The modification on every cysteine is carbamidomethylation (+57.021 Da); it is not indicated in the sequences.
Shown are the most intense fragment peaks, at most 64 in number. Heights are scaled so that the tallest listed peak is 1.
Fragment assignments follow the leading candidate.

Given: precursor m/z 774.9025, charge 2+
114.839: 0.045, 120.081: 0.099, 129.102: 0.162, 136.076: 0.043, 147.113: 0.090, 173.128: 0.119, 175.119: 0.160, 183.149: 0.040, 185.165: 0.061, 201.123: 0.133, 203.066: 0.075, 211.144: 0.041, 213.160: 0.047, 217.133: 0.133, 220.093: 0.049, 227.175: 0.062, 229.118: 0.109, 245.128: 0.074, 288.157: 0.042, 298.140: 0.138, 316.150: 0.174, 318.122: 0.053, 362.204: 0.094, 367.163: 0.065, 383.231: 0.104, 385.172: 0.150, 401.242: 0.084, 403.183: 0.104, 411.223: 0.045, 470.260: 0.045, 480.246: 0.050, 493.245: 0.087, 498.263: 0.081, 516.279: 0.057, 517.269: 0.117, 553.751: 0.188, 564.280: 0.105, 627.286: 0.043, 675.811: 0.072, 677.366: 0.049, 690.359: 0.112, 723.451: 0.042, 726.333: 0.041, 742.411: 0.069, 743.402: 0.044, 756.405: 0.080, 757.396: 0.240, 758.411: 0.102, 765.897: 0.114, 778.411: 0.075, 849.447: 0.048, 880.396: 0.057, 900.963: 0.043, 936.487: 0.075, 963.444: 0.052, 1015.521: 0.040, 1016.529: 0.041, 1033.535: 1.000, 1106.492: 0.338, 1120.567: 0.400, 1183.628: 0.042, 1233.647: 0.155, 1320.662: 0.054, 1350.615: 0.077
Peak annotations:
147.11	y1+
362.20	y3+
493.25	y4+
564.28	y5+
677.37	y6+
778.41	y7+
849.45	y8+
936.49	y9+
1033.54	y10+
517.27	y10++
1120.57	y11+
1233.65	y12+
229.12	b2+
316.15	b3+
129.10	y1-H2O+
1015.52	y10-H2O+
298.14	b3-H2O+
411.22	b4-H2O+
201.12	a2+
288.16	a3+
765.90	precursor-H2O++
203.07	int. N[Deamidated]S
403.18	int. N[Deamidated]SLS
470.26	int. PSATL
1016.53	y10-H2O+ iso1
Shortlist:
- LN[Deamidated]SLSPSATLAMSQK (95%)
Mods: deamidation on N2; Precursor error: +2.5 ppm; Cleavages seen: 12 of 14; Observed mass: 1547.790 Da; Residues the ladder does not order: L1-N2, S13-Q14

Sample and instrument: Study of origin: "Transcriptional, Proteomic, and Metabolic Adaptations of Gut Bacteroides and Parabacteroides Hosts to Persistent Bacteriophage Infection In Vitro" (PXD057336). The proteins had been digested by trypsin. The spectra come from Orbitrap Exploris 480, and fragmentation was by HCD.